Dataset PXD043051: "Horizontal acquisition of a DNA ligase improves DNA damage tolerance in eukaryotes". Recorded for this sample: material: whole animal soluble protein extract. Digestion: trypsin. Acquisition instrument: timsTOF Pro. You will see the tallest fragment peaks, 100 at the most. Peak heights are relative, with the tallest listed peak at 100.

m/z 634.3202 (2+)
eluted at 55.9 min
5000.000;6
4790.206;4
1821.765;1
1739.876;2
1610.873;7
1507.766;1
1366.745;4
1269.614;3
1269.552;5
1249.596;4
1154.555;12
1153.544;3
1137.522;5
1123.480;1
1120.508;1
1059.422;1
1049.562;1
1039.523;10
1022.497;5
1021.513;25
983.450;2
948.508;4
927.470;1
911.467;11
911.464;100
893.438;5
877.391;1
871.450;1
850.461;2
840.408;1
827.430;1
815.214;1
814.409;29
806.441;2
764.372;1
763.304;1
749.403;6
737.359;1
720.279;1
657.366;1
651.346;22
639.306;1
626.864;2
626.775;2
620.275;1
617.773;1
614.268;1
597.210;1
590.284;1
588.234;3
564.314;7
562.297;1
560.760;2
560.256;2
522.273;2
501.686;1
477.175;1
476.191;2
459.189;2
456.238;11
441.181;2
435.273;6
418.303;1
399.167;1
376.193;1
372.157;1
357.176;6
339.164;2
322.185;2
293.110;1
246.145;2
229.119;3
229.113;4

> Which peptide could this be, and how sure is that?
IDQPYSEIFR (prob. 99%)

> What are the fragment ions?
y7 911.464, y6 814.409, y8-H2O 1021.513, y5 651.346, y9 1154.555, y7++ 456.238, y8 1039.523, y4 564.314, b3 357.176, y3 435.273, y9-NH3 1137.522, y8-NH3 1022.497, b2 229.119, y2 322.185, b3-H2O 339.164, int(PYSEI) 590.284

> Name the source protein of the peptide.
Tubulin--tyrosine ligase-like protein 12 SET-like domain-containing protein (JYZ213_LOCUS33651, A0A818HJE1, Adineta steineri), residues 207 to 216; number of other genes with the same peptide: 3.

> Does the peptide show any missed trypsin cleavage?
Zero missed sites.

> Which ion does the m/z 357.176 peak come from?
mz=357.176; ion=b3; description=the first 3 residues (IDQ), charge 1+

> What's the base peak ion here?
The peak at m/z 911.464 is y7: the last 7 residues (PYSEIFR), charge 1+.